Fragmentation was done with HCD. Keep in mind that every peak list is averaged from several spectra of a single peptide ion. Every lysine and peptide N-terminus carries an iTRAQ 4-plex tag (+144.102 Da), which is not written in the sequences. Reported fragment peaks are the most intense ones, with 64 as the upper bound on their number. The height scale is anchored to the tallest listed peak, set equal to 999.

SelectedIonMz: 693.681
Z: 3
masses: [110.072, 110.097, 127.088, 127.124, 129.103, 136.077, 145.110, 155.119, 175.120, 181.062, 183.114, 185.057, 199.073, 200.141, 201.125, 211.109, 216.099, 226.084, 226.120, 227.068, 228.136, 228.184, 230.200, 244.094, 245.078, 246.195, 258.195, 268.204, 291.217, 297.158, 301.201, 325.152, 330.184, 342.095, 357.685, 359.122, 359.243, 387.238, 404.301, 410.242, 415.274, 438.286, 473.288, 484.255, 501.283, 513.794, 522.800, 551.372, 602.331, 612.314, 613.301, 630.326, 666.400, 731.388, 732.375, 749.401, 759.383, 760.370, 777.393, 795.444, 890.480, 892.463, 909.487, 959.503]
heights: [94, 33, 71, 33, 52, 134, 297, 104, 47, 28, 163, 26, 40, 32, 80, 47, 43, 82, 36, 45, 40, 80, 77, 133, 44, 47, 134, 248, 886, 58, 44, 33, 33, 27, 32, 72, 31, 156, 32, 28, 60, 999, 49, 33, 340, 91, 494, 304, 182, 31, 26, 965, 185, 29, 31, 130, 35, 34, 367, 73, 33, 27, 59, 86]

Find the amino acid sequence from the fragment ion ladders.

For precursor m/z 693.681 and charge 3+: neutral mass 2078.021 Da.

The y ions, taken from the C-terminus, build up from water plus a proton (19.018):
y1 291.217: +272.199 = K(+144.10)
y2 438.286: +147.069 = F
y3 551.372: +113.086 = L/I
y4 666.400: +115.028 = D
y5 795.444: +129.044 = E
y6 909.487: +114.043 = N
What is left from the last y ion to MH+: 1169.54 = a stretch that the mass alone does not identify

Here is the b series, read from the N-terminus and starting from a proton (1.007):
b1 258.195: +257.188 = L/I with the terminal +144.10
b2 387.238: +129.043 = E
b3 501.283: +114.045 = N
b4 630.326: +129.043 = E
b5 777.393: +147.067 = F
b6 890.480: +113.087 = L/I

Across the two ladders, b 890.480 to the complement of y 909.487: 280.07 = a stretch that the mass alone does not identify

Partial sequence: LENEFL(280.07 Da)NEDLFK. Each L may be isoleucine.

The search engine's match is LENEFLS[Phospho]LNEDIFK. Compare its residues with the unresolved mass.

280.07 Da is S[Phospho]L, whose residues add up to 280.082.
Calculated mass 2078.022 Da; observed 2078.021 Da.

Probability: 99%
Peak annotations: tag ion (145.110), int. LN-CO (200.141), int. EN-CO (216.099), int. EN-H2O (226.084), int. ED-H2O (227.068), int. LN (228.136), a1 (230.200), int. EN (244.094), int. ED (245.078), b1 (258.195), y1 (291.217), int. NED (359.122), a2 (359.243), b2 (387.238), y2 (438.286), a3 (473.288), b3-NH3 (484.255), b3 (501.283), y3 (551.372), a4 (602.331), b4-H2O (612.314), b4-NH3 (613.301), b4 (630.326), y4 (666.400), a5 (749.401), b5-H2O (759.383), b5-NH3 (760.370), b5 (777.393), y5 (795.444), b6 (890.480), y6-NH3 (892.463), y6 (909.487), b7-H3PO4 (959.503)